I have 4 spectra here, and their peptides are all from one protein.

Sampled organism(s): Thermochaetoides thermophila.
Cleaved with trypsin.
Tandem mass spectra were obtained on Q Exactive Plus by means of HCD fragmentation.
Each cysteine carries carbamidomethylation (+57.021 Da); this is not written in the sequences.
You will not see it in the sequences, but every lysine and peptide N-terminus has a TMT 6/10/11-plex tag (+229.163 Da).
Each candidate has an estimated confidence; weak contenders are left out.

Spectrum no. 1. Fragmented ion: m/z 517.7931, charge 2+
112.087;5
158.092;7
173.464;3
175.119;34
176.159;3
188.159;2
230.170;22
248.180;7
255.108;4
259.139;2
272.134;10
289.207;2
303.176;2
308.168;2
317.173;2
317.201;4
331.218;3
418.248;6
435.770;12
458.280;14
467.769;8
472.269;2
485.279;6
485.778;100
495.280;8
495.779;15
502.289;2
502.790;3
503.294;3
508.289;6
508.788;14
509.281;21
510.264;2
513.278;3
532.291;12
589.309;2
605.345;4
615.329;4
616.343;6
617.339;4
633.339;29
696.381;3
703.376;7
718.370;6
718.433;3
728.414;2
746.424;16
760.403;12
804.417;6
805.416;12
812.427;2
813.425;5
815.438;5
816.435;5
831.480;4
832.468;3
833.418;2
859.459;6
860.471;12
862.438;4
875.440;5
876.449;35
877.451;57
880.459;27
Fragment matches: 175.119: y1; 503.294: y4; 617.339: y5; 317.201: b1; 418.248: b2; 532.291: b3; 633.339: b4; 746.424: b5; 860.471: b6; 158.092: y1-NH3; 272.134: y2-NH3; 485.279: y4-H2O; 615.329: b4-H2O; 728.414: b5-H2O; 289.207: a1; 605.345: a4; 718.433: a5; 832.468: a6; 508.788: prec-H2O^2+; 509.281: prec-NH3^2+; 112.087: R-NH3 immonium; 230.170: intact tag
Assignment: STNTLNR
Confidence: almost certain

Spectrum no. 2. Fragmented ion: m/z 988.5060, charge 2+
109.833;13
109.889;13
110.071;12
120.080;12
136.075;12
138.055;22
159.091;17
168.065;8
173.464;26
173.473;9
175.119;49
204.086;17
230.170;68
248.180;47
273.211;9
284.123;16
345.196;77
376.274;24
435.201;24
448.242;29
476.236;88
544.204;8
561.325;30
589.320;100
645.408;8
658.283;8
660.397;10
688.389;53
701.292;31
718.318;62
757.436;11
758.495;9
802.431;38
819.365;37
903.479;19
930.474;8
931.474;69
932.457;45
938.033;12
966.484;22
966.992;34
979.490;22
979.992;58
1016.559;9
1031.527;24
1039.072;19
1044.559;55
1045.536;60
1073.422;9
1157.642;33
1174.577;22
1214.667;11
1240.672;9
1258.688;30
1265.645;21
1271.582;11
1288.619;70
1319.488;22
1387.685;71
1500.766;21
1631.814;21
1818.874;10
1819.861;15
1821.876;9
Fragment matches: 175.119: y1; 435.201: y3; 718.318: y6; 819.365: y7; 932.457: y8; 1045.536: y9; 1174.577: y10; 1288.619: y11; 1387.685: y12; 1500.766: y13; 1631.814: y14; 345.196: b1; 476.236: b2; 589.320: b3; 688.389: b4; 802.431: b5; 931.474: b6; 1044.559: b7; 1157.642: b8; 1258.688: b9; 701.292: y6-NH3; 1271.582: y11-NH3; 1240.672: b9-H2O; 448.242: a2; 561.325: a3; 660.397: a4; 903.479: a6; 1016.559: a7; 979.490: prec-H2O^2+; 979.992: prec-NH3^2+; 284.123: PGE internal; 544.204: PGEME internal; 230.170: intact tag
Assignment: DMIVNELLTPGEMER
Confidence: almost certain

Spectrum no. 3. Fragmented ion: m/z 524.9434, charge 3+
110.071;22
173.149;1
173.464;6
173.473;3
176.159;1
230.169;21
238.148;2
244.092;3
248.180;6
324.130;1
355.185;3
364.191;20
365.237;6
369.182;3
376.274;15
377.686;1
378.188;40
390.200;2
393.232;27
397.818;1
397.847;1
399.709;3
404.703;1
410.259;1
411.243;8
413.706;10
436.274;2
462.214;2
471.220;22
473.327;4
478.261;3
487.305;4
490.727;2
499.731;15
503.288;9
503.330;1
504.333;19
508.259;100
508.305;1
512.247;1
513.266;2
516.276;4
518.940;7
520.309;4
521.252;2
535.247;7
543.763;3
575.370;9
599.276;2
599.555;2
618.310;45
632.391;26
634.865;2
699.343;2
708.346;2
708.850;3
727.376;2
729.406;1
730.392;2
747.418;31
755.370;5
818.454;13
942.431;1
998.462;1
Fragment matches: 376.274: y1; 504.333: y2; 575.370: y3; 632.391: y4; 747.418: y5; 818.454: y6; 478.261: y7^2+; 390.200: b1; 503.288: b2; 618.310: b3; 755.370: b4; 378.188: b4^2+; 413.706: b5^2+; 471.220: b6^2+; 998.462: b7; 499.731: b7^2+; 535.247: b8^2+; 599.276: b9^2+; 487.305: y2-NH3; 729.406: y5-H2O; 730.392: y5-NH3; 369.182: b4-H2O^2+; 404.703: b5-H2O^2+; 462.214: b6-H2O^2+; 490.727: b7-H2O^2+; 727.376: a4; 518.940: prec-H2O^3+; 244.092: ADG internal; 324.130: DHA internal; 110.071: H immonium; 230.169: intact tag
Assignment: CIDHADGAQK
Confidence: almost certain

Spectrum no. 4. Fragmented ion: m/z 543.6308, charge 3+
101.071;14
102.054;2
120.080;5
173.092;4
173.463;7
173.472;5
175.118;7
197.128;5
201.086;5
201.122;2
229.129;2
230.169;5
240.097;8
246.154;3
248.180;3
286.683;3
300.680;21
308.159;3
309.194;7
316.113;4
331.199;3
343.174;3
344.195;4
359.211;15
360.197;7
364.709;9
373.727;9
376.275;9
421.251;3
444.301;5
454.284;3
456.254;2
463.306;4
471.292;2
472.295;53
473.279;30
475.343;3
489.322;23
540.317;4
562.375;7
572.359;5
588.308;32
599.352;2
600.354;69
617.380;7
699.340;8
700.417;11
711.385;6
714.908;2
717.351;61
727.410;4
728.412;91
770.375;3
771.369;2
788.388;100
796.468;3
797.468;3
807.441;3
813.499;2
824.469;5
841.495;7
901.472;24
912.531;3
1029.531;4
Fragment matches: 175.118: y1; 246.154: y2; 360.197: y3; 473.279: y4; 588.308: y5; 717.351: y6; 788.388: y7; 901.472: y8; 1029.531: y9; 359.211: b1; 472.295: b2; 600.354: b3; 728.412: b4; 841.495: b5; 912.531: b6; 229.129: y2-NH3; 343.174: y3-NH3; 456.254: y4-NH3; 699.340: y6-H2O; 770.375: y7-H2O; 771.369: y7-NH3; 454.284: b2-H2O; 711.385: b4-NH3; 824.469: b5-NH3; 444.301: a2; 572.359: a3; 700.417: a4; 813.499: a5; 173.092: AE-CO internal; 201.086: AE internal; 316.113: AED internal; 101.071: Q immonium; 102.054: E immonium; 230.169: intact tag
Assignment: ELQQLAEDLNAR
Confidence: almost certain

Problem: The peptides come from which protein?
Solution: Pumilio domain-containing protein (CTHT_0002090, G0RZ87, Chaetomium thermophilum).

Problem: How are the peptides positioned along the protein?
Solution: ELQQLAEDLNAR (104-115), STNTLNR (213-219), CIDHADGAQK (759-768), DMIVNELLTPGEMER (841-855).

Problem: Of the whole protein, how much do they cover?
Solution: That is 44 of 1033 residues, so 4%.